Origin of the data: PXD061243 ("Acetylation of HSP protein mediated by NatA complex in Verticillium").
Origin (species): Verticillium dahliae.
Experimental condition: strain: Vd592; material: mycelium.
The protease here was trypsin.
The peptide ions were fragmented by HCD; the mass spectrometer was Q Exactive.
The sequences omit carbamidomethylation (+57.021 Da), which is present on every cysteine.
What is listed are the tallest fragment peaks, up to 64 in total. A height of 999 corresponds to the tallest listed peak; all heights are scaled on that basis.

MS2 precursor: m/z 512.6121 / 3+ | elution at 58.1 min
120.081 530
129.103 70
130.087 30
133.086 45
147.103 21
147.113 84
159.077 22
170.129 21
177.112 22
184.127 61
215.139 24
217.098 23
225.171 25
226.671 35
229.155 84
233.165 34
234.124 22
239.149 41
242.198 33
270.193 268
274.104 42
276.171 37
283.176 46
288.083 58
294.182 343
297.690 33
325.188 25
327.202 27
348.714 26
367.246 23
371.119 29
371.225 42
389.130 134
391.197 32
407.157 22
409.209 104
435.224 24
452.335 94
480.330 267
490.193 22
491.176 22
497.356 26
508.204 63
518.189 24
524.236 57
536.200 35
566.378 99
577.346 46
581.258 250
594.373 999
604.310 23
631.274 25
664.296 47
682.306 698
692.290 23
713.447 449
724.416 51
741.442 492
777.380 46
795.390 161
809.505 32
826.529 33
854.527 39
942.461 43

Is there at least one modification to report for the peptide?
No modification to report.

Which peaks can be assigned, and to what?
147.113 = y(1) +K, 294.182 = y(2) +F, 409.209 = y(3) +D, 524.236 = y(4) +D, 581.258 = y(5) +G, 682.306 = y(6) +T, 795.390 = y(7) +L, 942.461 = y(8) +F, 270.193 = b(2) +RL, 367.246 = b(3) +P, 184.127 = b(3)++, 480.330 = b(4) +L, 594.373 = b(5) +N, 297.690 = b(5)++, 741.442 = b(6) +F, 371.225 = b(6)++, 854.527 = b(7) +L, 129.103 = y(1)-H2O, 130.087 = y(1)-NH3, 276.171 = y(2)-H2O, 391.197 = y(3)-H2O, 664.296 = y(6)-H2O, 777.380 = y(7)-H2O, 577.346 = b(5)-NH3, 724.416 = b(6)-NH3, 242.198 = a(2), 452.335 = a(4), 566.378 = a(5), 713.447 = a(6), 826.529 = a(7), 159.077 = internal-TG, 215.139 = internal-LT, 274.104 = internal-TGD, 288.083 = internal-GDD, 325.188 = internal-PLN, 389.130 = internal-TGDD, 120.081 = imm F

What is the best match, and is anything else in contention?
#1 RLPLNFLTGDDFK (secure, 99%)

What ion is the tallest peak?
That peak, m/z 594.373, is b(5): the first 5 residues (RLPLN), charge 1+.

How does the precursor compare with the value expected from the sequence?
A theoretical m/z of 512.6121 puts the error at +0.1 ppm.

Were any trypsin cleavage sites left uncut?
Missed after R1; count 1.